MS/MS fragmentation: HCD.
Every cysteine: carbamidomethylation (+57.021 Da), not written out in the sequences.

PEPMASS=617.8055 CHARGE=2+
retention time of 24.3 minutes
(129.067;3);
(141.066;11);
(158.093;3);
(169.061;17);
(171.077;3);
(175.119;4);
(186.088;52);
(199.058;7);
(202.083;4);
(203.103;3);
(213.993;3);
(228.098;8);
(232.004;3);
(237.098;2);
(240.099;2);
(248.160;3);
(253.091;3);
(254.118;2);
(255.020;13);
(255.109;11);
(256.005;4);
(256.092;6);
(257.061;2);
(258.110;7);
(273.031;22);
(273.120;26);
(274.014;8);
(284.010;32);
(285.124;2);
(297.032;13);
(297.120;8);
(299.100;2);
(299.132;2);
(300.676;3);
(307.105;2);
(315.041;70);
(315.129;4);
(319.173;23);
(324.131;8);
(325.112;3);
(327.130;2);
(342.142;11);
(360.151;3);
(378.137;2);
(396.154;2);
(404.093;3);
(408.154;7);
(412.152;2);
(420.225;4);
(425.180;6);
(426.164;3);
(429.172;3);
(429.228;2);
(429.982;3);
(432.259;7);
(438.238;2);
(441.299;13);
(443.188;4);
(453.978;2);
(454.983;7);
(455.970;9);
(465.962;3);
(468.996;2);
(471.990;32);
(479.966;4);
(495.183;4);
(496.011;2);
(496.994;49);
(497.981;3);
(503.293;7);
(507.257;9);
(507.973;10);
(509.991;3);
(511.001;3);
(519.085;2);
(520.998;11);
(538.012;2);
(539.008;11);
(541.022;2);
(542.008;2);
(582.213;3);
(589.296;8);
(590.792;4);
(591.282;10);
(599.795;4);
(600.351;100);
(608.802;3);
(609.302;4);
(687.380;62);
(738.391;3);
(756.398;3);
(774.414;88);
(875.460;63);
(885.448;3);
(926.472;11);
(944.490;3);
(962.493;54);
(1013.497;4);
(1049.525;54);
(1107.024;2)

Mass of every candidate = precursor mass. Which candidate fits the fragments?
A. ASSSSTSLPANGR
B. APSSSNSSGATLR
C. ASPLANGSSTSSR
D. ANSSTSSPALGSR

D (ANSSTSSPALGSR). A count of matched b and y ions gives 1 for A, 1 for B, 1 for C and 15 for D.

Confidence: secure, 99%
Peak identities: 600.351 = y(6) | 774.414 = y(8) | 875.460 = y(9) | 687.380 = y(7) | 962.493 = y(10) | 1049.525 = y(11) | 186.088 = b(2) | 273.120 = b(3) | 319.173 = y(3) | 169.061 = b(2)-17 | 255.109 = b(3)-18 | 342.142 = b(4)-18 | 503.293 = y(5) | 432.259 = y(4) | 256.092 = b(3)-17 | 609.302 = precursor-18^2+ M+1 | 443.188 = b(5)-18 | 175.119 = y(1) | 202.083 = int. NS | 756.398 = y(8)-18 | 608.802 = precursor-18^2+ | 360.151 = b(4) | 158.093 = a(2) | 300.676 = y(6)^2+ | 944.490 = y(10)-18 | 438.238 = y(9)^2+ | 429.228 = y(9)-18^2+